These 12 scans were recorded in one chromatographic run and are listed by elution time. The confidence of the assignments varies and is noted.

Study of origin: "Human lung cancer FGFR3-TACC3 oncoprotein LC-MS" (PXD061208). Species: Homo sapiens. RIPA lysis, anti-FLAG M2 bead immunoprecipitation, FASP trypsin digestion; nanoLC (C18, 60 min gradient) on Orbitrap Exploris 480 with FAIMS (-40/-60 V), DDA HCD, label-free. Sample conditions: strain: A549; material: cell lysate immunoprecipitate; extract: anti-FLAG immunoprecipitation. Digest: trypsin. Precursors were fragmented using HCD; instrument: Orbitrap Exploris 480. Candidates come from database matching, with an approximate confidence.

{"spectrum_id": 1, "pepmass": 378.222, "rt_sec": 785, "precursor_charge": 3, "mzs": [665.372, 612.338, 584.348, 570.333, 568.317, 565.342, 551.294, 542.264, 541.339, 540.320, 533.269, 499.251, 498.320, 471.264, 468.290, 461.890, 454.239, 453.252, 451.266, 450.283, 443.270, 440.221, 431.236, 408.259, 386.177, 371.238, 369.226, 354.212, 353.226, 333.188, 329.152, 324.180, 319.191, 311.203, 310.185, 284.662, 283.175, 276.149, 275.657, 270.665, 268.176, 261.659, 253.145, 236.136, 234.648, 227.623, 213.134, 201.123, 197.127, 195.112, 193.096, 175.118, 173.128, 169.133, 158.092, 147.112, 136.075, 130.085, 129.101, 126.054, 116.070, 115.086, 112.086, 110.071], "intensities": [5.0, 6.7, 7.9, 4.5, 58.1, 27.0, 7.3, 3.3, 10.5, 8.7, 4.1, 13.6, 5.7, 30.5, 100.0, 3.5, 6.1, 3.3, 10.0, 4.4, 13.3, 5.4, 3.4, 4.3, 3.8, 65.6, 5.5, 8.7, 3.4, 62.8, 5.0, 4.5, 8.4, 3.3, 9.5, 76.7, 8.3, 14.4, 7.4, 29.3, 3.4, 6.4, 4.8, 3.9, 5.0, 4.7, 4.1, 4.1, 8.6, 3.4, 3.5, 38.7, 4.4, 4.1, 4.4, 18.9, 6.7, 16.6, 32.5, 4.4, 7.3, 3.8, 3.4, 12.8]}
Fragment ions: {"y1 +R": 175.118, "y3 +PV": 371.238, "y4 +P": 468.290, "y4²⁺": 234.648, "y5 +P": 565.342, "y5²⁺": 283.175, "b4": 471.264, "b4²⁺": 236.136, "b5 +P": 568.317, "b5²⁺": 284.662, "b6 +P": 665.372, "b6²⁺": 333.188, "y1-NH3": 158.092, "y3-H2O": 353.226, "y3-NH3": 354.212, "y4-H2O": 450.283, "y4-NH3": 451.266, "b2-NH3": 268.176, "b4-H2O": 453.252, "b4-NH3": 454.239, "b4-NH3²⁺": 227.623, "b5-NH3": 551.294, "b5-H2O²⁺": 275.657, "b5-NH3²⁺": 276.149, "b6-H2O²⁺": 324.180, "a4": 443.270, "a5": 540.320, "internal PV-CO": 169.133, "internal PP": 195.112, "internal PV": 197.127, "internal RGEP": 440.221, "immonium R-NH3": 112.086}
Peptide candidates:
1. KRGEPPPPVR | firm
Monoisotopic mass: 1131.6513 Da; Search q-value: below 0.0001

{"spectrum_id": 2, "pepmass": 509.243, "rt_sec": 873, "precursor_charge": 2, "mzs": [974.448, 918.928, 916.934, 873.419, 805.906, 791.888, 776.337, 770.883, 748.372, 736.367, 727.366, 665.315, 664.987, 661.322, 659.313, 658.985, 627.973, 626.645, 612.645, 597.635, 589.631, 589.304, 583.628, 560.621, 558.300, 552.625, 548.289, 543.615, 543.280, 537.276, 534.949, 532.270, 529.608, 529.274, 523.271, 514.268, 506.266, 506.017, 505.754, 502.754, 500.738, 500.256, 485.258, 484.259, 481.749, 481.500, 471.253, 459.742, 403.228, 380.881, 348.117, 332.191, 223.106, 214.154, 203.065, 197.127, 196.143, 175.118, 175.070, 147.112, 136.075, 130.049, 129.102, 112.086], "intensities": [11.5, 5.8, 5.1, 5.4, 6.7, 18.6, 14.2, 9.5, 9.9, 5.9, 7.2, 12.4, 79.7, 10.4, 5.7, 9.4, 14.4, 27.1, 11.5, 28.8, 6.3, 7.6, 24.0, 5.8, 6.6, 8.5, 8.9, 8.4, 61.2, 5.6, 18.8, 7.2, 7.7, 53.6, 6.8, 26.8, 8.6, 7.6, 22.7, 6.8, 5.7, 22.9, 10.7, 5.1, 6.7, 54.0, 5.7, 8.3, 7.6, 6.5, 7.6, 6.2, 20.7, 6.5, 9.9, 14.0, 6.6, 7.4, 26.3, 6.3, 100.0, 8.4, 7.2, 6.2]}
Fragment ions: {"y1 +K": 147.112, "y4 +GGA": 332.191, "y5 +A": 403.228, "y6 +E": 532.270, "y8 +DE": 776.337, "y1-H2O": 129.102, "a2": 214.154}
Peptide candidates:
1. QLDEEAGGAK | good
Monoisotopic mass: 1016.4775 Da; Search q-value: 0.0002

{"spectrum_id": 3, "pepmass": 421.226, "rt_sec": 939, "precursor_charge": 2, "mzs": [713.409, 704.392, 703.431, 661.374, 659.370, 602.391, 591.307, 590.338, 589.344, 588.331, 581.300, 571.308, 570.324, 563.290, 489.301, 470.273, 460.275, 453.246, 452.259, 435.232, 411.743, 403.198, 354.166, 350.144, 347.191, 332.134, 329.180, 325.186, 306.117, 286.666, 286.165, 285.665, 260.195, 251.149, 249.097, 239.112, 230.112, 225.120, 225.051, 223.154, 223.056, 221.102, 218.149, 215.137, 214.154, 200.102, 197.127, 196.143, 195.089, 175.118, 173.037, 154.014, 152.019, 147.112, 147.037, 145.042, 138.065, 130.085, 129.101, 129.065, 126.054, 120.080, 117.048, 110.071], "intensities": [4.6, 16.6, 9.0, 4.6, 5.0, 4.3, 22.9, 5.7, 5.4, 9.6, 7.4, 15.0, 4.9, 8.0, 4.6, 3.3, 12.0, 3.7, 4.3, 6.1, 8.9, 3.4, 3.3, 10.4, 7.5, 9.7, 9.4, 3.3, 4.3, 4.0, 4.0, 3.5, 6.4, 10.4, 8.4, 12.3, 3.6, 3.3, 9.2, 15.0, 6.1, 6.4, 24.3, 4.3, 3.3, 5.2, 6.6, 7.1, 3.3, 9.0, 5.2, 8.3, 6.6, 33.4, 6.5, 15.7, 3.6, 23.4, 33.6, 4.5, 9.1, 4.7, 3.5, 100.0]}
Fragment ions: {"y1 +R": 175.118, "y5": 591.307, "y6 +L": 704.392, "b2 +HL": 251.149, "a2": 223.154, "immonium H": 110.071}
Peptide candidates:
1. HLSELSR | fair
Probably mixed in: HTLTQIK [z=2] - y1 147.112, b2 239.112, y2 260.195, b4 453.246, y4 489.301, b5 581.300, y5 602.391, y6 703.431

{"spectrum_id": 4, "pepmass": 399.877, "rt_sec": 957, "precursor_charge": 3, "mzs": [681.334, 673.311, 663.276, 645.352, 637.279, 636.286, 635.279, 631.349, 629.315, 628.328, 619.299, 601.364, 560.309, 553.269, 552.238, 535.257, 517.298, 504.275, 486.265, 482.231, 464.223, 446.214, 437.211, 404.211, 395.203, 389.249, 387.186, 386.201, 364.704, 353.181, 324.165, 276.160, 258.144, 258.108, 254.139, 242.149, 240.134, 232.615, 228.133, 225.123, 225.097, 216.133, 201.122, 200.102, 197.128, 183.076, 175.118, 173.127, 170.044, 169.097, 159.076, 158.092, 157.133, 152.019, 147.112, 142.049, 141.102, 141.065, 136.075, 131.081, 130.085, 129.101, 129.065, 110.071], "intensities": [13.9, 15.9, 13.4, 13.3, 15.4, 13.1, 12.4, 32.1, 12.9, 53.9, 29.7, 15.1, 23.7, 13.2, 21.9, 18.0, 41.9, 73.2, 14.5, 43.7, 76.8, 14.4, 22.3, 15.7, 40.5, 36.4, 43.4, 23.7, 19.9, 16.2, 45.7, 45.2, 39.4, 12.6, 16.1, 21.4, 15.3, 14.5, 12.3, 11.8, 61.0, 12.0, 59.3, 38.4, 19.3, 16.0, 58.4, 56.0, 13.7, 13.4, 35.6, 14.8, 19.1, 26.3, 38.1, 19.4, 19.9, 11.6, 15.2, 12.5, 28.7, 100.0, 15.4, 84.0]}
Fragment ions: {"y1 +K": 147.112, "y3 +QE": 404.211, "y4 +L": 517.298, "y5 +Q": 645.352, "b2 +HS": 225.097, "b3 +V": 324.165, "b4 +A": 395.203, "b5 +S": 482.231, "b6 +A": 553.269, "b7 +Q": 681.334, "y1-H2O": 129.101, "y1-NH3": 130.085, "y2-H2O": 258.144, "y3-H2O": 386.201, "y3-NH3": 387.186, "y5-NH3": 628.328, "b5-H2O": 464.223, "b5-H2O²⁺": 232.615, "b6-H2O": 535.257, "internal AS-CO": 131.081, "internal AS-H2O": 141.065, "internal AS": 159.076, "internal AQ": 200.102, "internal QL": 242.149, "internal QE": 258.108, "immonium H": 110.071}
Peptide candidates:
1. HSVASAQLQEK | firm
Monoisotopic mass: 1196.6149 Da; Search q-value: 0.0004

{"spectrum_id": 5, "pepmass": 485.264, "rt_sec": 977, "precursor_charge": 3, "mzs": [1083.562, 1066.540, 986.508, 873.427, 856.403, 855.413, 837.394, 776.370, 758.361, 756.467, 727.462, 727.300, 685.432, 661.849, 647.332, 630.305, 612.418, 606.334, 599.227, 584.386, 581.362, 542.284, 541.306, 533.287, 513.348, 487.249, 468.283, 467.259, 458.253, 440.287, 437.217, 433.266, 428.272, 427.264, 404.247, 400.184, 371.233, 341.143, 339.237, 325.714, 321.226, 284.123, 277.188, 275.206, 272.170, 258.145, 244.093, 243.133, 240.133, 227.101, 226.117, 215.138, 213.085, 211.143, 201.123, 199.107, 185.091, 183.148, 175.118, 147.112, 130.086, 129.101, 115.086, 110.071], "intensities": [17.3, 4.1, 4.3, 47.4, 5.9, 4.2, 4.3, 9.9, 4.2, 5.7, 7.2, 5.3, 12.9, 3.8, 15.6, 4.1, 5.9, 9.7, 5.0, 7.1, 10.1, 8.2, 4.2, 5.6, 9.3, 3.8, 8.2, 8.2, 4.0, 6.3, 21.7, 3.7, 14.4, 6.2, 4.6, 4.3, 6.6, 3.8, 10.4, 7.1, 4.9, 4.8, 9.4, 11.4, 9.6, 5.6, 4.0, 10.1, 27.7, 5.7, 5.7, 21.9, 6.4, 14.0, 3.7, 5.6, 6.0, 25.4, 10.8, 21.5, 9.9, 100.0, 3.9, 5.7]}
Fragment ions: {"y1 +K": 147.112, "y2 +K": 275.206, "y3 +E": 404.247, "y4 +E": 533.287, "y5 +N": 647.332, "y6 +E": 776.370, "y7 +P": 873.427, "y7²⁺": 437.217, "y8 +L": 986.508, "y9 +P": 1083.562, "y9²⁺": 542.284, "y10²⁺ +K": 606.334, "b2 +LE": 243.133, "b4 +KP": 468.283, "b5 +L": 581.362, "y1-H2O": 129.101, "y1-NH3": 130.086, "y4-H2O²⁺": 258.145, "y5-NH3": 630.305, "y6-H2O": 758.361, "y7-H2O": 855.413, "y7-NH3": 856.403, "y9-NH3": 1066.540, "y11-H2O²⁺": 661.849, "a2": 215.138, "a4": 440.287, "internal PL-CO": 183.148, "internal PE-CO": 199.107, "internal PL": 211.143, "internal PE": 227.101, "internal EN": 244.093, "internal KPL": 339.237, "internal PEN": 341.143, "internal PENEE": 599.227}
Peptide candidates:
1. LEKPLPENEEKK | firm
Monoisotopic mass: 1452.7824 Da; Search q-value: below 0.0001

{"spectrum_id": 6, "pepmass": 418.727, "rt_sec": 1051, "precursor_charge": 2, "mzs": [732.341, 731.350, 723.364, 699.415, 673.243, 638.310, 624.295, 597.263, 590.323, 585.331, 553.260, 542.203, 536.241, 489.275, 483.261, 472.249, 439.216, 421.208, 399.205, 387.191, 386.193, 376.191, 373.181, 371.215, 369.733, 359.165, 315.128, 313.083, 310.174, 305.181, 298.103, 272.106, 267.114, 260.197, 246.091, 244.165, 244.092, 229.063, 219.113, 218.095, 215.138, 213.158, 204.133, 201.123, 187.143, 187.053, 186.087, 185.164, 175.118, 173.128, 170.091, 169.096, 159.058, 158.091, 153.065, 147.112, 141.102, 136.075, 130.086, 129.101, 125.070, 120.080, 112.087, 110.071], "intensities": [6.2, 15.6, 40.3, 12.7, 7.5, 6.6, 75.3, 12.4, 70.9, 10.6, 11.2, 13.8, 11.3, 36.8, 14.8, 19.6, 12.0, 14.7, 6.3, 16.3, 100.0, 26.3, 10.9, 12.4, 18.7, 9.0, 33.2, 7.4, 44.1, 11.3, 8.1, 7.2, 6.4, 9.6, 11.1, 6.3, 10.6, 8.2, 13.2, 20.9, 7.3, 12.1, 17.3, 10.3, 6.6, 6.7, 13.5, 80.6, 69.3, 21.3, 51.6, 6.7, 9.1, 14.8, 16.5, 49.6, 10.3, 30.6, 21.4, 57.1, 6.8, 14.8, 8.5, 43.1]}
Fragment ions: {"y1 +K": 147.112, "y2 +Y": 310.174, "y3 +E": 439.216, "y4 +N": 553.260, "y5 +A": 624.295, "y6 +V": 723.364, "b2 +IV": 213.158, "y1-H2O": 129.101, "y1-NH3": 130.086, "y3-H2O": 421.208, "a2": 185.164, "internal ANE": 315.128, "immonium Y": 136.075}
Peptide candidates:
1. IVANEYK | firm
Monoisotopic mass: 835.4440 Da; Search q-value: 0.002

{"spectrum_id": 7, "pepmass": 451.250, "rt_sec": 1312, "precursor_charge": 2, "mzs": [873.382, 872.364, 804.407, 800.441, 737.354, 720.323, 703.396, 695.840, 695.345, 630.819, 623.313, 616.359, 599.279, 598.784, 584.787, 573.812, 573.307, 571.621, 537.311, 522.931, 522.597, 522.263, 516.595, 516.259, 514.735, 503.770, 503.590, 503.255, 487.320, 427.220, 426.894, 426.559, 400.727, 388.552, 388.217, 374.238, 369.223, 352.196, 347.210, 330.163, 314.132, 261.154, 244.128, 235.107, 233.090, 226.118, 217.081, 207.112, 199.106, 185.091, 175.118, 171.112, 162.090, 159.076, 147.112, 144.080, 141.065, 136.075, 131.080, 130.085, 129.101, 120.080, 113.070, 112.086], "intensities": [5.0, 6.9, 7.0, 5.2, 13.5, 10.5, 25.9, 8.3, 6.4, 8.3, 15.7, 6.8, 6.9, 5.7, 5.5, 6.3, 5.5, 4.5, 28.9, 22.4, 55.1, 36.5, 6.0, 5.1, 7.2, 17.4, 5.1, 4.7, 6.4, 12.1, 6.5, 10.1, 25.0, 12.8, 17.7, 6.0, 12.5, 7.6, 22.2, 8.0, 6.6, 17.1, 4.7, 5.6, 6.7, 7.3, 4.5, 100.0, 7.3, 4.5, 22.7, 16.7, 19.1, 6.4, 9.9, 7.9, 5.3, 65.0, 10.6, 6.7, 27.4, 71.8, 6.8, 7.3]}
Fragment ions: {"y1 +K": 147.112, "y2 +N": 261.154, "y3 +I": 374.238, "y4 +L": 487.320, "y5 +E": 616.359, "y6 +S": 703.396, "y7 +P": 800.441, "y7²⁺": 400.727, "b2 +TP": 199.106, "y1-H2O": 129.101, "y1-NH3": 130.085, "y2-NH3": 244.128, "a2": 171.112}
Peptide candidates:
1. TPSELINK | good
Monoisotopic mass: 900.4916 Da; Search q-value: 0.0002

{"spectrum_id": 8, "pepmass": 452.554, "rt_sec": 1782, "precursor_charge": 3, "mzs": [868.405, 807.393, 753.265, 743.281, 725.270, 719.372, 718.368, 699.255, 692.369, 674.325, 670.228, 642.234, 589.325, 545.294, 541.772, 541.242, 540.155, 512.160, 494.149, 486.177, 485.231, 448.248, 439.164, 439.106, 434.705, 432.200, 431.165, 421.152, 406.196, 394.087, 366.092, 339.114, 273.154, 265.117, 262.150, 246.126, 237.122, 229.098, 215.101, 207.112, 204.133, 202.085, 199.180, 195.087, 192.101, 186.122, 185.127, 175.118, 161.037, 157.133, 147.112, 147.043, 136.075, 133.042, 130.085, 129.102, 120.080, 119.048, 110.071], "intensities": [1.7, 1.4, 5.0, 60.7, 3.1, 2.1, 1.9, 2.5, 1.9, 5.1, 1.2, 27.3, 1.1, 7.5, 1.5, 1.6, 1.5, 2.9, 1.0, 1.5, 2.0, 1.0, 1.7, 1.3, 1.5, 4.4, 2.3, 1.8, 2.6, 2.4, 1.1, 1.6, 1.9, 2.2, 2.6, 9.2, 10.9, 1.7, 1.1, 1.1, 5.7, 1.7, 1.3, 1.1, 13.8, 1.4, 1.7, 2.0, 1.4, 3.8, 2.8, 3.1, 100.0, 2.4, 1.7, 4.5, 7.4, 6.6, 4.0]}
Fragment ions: {"y1 +R": 175.118, "y3 +PC[+57.0215]": 432.200, "y5 +EL": 674.325, "y7 +GH": 868.405, "y7²⁺": 434.705, "y8²⁺ +T": 485.231, "y9²⁺ +L": 541.772, "a1": 133.042, "a2": 246.126, "immonium H": 110.071}
Peptide candidates:
1. C[+57.0215]ILTGHELPC[+57.0215]R | good
Monoisotopic mass: 1354.6486 Da; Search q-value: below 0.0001

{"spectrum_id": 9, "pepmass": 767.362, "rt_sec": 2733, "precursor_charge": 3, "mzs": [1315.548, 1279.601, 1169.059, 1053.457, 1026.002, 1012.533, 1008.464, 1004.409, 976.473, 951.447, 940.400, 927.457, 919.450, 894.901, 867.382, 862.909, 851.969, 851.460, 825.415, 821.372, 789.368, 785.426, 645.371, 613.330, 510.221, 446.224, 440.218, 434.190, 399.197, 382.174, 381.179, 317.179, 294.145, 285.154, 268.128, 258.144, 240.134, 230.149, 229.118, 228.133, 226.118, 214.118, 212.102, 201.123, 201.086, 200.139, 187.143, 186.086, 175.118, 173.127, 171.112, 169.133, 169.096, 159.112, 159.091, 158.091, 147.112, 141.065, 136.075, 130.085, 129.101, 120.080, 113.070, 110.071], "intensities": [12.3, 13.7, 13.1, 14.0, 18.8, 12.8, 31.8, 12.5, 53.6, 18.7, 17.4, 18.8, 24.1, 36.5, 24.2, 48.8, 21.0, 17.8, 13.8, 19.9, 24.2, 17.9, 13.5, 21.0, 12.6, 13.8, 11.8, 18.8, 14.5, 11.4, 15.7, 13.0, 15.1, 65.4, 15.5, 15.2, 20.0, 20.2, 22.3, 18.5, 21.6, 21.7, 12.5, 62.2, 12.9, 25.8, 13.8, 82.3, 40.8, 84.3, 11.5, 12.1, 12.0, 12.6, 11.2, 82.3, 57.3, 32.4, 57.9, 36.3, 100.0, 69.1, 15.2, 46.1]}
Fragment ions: {"y1 +K": 147.112, "y2 +M[+15.9949]": 294.145, "y3 +S": 381.179, "y4 +E": 510.221, "y14²⁺": 821.372, "y15²⁺ +F": 894.901, "y16²⁺ +I": 951.447, "y17²⁺ +N": 1008.464, "b2 +NA": 186.086, "b3 +V": 285.154, "b4 +N": 399.197, "y1-H2O": 129.101, "y1-NH3": 130.085, "y2-CH4SO": 230.149, "y3-CH4SO": 317.179, "y4-CH4SO": 446.224, "y14-CH4SO²⁺": 789.368, "y15-CH4SO²⁺": 862.909, "y16-CH4SO²⁺": 919.450, "y17-CH4SO²⁺": 976.473, "b3-NH3": 268.128, "b4-NH3": 382.174, "a2": 158.091, "immonium F": 120.080, "immonium Y": 136.075}
Peptide candidates:
1. NAVNIFGLRPVDYTDDESM[+15.9949]K | firm
Monoisotopic mass: 2299.0791 Da; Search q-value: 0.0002

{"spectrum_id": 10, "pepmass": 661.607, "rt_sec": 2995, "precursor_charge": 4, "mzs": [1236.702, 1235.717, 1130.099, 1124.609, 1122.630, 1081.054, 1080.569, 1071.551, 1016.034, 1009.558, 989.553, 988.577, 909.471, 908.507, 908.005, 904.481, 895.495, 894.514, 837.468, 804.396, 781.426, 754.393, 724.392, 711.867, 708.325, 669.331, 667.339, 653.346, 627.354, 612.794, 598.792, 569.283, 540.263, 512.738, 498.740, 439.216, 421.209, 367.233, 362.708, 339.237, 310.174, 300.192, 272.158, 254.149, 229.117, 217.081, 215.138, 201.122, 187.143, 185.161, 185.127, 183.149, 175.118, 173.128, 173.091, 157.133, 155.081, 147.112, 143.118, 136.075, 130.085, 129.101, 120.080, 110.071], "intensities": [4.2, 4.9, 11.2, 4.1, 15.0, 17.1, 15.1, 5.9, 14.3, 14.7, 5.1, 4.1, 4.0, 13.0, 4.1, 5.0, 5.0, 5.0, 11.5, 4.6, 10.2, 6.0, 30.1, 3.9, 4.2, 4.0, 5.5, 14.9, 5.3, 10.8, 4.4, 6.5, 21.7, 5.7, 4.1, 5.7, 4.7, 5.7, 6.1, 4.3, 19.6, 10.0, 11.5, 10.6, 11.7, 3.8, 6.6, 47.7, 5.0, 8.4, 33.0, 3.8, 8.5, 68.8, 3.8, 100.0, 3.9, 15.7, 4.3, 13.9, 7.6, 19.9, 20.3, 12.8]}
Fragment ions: {"y1 +K": 147.112, "y2 +Y": 310.174, "y3 +E": 439.216, "y4 +T": 540.263, "y5 +I": 653.346, "y6 +A": 724.392, "y7 +L": 837.468, "y8 +A": 908.507, "y9 +T": 1009.558, "y10 +L": 1122.630, "y11 +I": 1235.717, "y16²⁺": 908.005, "y18²⁺ +SE": 1016.034, "y19²⁺ +E": 1080.569, "y20²⁺ +V": 1130.099, "b2 +AL": 185.127, "b3 +S": 272.158, "y1-H2O": 129.101, "y1-NH3": 130.085, "y3-H2O": 421.209, "y19-H2O²⁺": 1071.551, "b3-H2O": 254.149, "b4-H2O": 367.233, "a2": 157.133, "internal TA-H2O": 155.081, "internal TA": 173.091, "internal LS-CO": 173.128, "internal LT-CO": 187.143, "internal LS": 201.122, "internal LT": 215.138, "internal ES": 217.081, "internal VE": 229.117, "internal SIV": 300.192, "immonium H": 110.071, "immonium Y": 136.075}
Peptide candidates:
1. ALSIVESEQDKAHILTALAITEYK | firm
Monoisotopic mass: 2642.4167 Da; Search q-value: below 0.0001
Probably mixed in: APAPVVLGSPVVLGPPVGQAR [z=3] - y1 175.118, y6 627.354, y8 781.426, y9 894.514, b11 988.577

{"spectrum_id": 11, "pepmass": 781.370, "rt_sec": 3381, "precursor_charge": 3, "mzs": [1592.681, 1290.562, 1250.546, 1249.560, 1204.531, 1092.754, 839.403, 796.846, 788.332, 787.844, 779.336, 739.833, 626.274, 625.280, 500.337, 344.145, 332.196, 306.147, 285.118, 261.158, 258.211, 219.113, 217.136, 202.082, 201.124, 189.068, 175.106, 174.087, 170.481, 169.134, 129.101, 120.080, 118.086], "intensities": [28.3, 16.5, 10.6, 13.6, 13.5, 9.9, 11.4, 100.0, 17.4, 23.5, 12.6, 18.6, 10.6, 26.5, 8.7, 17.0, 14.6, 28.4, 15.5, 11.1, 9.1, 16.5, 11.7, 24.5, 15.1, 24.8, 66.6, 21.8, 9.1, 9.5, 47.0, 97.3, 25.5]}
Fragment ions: {"y1 +V": 118.086, "y2 +G": 175.106, "y3 +M": 306.147, "b2 +NS": 202.082, "b12": 1249.560, "b12²⁺": 625.280, "b15 +IDD": 1592.681, "b15²⁺": 796.846, "b3-H2O": 285.118, "b15-H2O²⁺": 787.844, "b15-NH3²⁺": 788.332, "a2": 174.087, "internal MG": 189.068, "internal FA": 219.113, "internal IF": 261.158, "internal IFA": 332.196, "internal DDI": 344.145, "immonium F": 120.080}
Peptide candidates:
1. NSTSGTIKETDDIDDIFALMGV | good
Monoisotopic mass: 2341.0995 Da; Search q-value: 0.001

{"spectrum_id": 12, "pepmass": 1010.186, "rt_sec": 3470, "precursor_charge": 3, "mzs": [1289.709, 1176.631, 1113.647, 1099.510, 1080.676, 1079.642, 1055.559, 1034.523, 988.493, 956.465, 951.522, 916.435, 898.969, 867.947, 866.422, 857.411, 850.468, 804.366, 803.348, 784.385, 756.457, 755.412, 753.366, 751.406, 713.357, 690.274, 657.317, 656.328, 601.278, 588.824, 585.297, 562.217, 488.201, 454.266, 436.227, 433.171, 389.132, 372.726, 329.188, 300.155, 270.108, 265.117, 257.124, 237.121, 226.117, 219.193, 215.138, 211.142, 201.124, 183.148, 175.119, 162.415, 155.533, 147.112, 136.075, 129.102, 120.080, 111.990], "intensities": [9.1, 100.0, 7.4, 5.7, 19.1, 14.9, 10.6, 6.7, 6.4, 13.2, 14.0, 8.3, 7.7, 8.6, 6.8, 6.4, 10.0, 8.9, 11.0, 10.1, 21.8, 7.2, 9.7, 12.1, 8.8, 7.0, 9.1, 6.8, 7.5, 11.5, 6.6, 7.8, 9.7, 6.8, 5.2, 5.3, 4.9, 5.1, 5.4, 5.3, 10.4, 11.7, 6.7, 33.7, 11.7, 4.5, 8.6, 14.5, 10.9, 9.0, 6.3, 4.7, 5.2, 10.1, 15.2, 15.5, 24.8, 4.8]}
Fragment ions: {"y1 +R": 175.119, "y4 +GGF": 436.227, "y7 +TLT": 751.406, "y8 +V": 850.468, "y9 +T": 951.522, "y12 +PGA": 1176.631, "y12²⁺": 588.824, "y13 +L": 1289.709, "b5": 488.201, "b6 +L": 601.278, "b8 +QQ": 857.411, "b9 +V": 956.465, "internal PGA": 226.117, "internal GQA": 257.124, "internal DAL": 300.155, "immonium F": 120.080}
Peptide candidates:
1. SDVDALQQVVEEAVGQALPGATVTLTGGFR | good
Monoisotopic mass: 3027.5513 Da; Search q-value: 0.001